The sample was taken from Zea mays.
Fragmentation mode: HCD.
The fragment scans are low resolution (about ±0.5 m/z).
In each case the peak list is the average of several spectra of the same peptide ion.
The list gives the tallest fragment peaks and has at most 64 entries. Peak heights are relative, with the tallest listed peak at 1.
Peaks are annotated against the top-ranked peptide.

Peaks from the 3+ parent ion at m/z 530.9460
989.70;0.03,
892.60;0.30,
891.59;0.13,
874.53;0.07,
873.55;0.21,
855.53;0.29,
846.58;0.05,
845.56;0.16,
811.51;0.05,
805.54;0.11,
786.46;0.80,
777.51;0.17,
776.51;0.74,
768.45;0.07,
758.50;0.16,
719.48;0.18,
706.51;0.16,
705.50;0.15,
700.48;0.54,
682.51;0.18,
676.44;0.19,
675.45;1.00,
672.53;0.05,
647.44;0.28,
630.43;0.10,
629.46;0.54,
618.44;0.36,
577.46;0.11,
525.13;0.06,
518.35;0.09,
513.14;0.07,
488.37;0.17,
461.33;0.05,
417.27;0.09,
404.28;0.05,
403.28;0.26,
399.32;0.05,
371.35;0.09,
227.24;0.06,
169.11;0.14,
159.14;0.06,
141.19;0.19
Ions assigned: a2 at 159.14, b2-H2O at 169.11, b4-H2O at 403.28, b4-H2O iso1 at 404.28, y14+++ at 488.37, precursor-H2O+++ at 525.13, y5 at 618.44, b6-H2O at 629.46, b6-H2O iso1 at 630.43, b6 at 647.44, y6 at 675.45, y6 iso1 at 676.44, y7-H2O at 758.50, y7 at 776.51, y7 iso1 at 777.51, y8-H2O at 855.53, y8 at 873.55, y8 iso1 at 874.53
What it could be: {"EGPHLLAPTGSDLQR": "high"}
Share of listed intensity explained: 56%; Cleavages seen: 6 of 14; Stretches of unproven order: G2-L6, S11-R15